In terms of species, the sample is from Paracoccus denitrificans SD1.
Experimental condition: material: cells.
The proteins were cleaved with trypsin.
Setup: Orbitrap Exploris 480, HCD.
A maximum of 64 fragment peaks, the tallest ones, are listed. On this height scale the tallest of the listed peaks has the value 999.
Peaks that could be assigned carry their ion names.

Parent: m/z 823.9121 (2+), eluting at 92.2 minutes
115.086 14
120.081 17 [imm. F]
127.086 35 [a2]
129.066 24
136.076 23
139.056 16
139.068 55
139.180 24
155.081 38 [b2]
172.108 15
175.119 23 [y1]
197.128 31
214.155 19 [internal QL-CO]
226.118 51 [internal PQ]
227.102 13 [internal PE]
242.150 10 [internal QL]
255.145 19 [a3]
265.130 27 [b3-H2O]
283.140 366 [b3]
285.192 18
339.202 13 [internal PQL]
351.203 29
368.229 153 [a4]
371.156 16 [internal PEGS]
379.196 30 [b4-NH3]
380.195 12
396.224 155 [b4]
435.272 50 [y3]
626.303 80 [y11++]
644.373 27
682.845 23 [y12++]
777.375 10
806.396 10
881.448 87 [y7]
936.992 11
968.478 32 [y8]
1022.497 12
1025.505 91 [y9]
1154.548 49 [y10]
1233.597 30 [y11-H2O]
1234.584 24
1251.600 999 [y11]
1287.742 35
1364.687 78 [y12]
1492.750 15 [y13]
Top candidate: GPQLPEGSPFSDLFR
Conf.: 99%
PTMs: none; Molecular formula: C75H111N19O23; Precursor mass error: -0.2 ppm; Share of listed intensity explained: 87%; Bond coverage: 9 of 14; From protein: Probable periplasmic serine endoprotease DegP-like (Pden_1382, A1B1T9); Location: 91-105; Organism: Paracoccus denitrificans; Precursor neutral mass: 1645.810 Da